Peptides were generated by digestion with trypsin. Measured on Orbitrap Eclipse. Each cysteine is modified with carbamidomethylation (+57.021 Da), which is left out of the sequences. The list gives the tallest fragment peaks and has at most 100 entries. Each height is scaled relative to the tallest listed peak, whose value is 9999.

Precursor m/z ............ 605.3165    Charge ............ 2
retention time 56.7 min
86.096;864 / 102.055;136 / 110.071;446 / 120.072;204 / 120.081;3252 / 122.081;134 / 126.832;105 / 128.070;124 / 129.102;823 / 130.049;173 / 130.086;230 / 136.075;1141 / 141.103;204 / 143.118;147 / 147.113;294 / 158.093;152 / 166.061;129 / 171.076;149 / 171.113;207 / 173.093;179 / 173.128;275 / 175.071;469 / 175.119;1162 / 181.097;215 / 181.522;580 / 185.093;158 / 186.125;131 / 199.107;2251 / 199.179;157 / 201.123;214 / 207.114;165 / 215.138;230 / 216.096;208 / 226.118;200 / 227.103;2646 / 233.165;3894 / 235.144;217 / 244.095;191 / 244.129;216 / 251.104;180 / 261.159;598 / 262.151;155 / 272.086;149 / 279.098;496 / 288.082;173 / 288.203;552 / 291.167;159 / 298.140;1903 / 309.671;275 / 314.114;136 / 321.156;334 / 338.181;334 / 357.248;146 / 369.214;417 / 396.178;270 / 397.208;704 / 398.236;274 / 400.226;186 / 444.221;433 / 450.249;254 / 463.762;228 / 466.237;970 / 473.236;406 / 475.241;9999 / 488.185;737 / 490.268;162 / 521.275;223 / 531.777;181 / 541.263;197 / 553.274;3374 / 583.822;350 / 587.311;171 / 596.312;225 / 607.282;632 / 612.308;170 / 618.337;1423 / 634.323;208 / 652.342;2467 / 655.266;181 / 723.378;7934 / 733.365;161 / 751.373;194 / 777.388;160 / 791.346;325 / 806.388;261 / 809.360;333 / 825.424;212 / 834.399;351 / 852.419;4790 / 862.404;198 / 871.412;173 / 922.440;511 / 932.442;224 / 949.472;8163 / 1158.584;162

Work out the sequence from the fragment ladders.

The neutral mass is 1208.618 Da for the 2+ precursor at m/z 605.3165.

y ions: C-terminus first, starting mass water plus a proton (19.018):
y1 175.119: +156.101 = R
y2 338.181: +163.062 = Y
y3 466.237: +128.056 = Q
y4 553.274: +87.037 = S
y5 652.342: +99.068 = V
y6 723.378: +71.036 = A
y7 852.419: +129.041 = E
y8 949.472: +97.053 = P
Going from the last y ion to the whole peptide (MH+): 260.15 = a gap that fits F + L/I (order open)

Together the steps give [260.15]PEAVSQYR, with each open stretch written as its mass.

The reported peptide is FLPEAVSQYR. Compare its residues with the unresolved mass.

260.15: FL, 260.152 by calculation
The whole peptide comes to 1208.619 Da, against 1208.618 measured.

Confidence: almost certain
Fragment ions:
475.241 → y8++
949.472 → y8
723.378 → y6
852.419 → y7
233.165 → a2
553.274 → y4
120.081 → immonium F
227.103 → internal PE
652.342 → y5
199.107 → internal PE-CO
298.140 → internal PEA
175.119 → y1
136.075 → immonium Y
466.237 → y3
86.096 → immonium L/I
397.208 → internal PEAV
261.159 → b2
834.399 → y7-H2O
321.156 → y2-NH3
338.181 → y2
596.312 → precursor-H2O++
932.442 → y8-NH3
634.323 → y5-H2O
216.096 → internal SQ
171.113 → internal AV
531.777 → y9++
158.093 → y1-NH3
143.118 → internal AV-CO
102.055 → immonium E